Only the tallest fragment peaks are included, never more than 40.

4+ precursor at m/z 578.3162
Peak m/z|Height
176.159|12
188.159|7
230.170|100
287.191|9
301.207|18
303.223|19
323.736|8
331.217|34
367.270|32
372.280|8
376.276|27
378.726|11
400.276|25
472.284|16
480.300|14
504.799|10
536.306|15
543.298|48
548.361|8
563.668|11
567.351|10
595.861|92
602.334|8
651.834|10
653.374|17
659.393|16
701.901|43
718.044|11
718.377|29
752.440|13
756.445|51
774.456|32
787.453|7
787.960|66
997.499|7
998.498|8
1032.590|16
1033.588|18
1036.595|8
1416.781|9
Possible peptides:
1. (+229.16)-K(+229.16)SPGDEDDK(+229.16)DC(+57.02)K(+229.16) | high, 90%
Formula: C86[13C]16H168N20[15N]4O33S
Monoisotopic mass: 2309.2345 Da
Mass error: +0.5 ppm
Precursor neutral mass: 2309.236 Da
Peak annotations: {"whole tag": 230.170, "y1": 376.276, "b5++": 472.284, "y4++": 504.799, "y2": 536.306, "b8++": 651.834}

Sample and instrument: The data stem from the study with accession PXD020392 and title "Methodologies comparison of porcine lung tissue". The sample was prepared from Sus scrofa domesticus. Experimental condition: material: lung tissue; tmt mix: control and hydrogen sulfide inhalation lung samples; fraction: fraction 4. The proteins had been digested by trypsin. Fragment spectra were generated by HCD and measured on Orbitrap Fusion Lumos.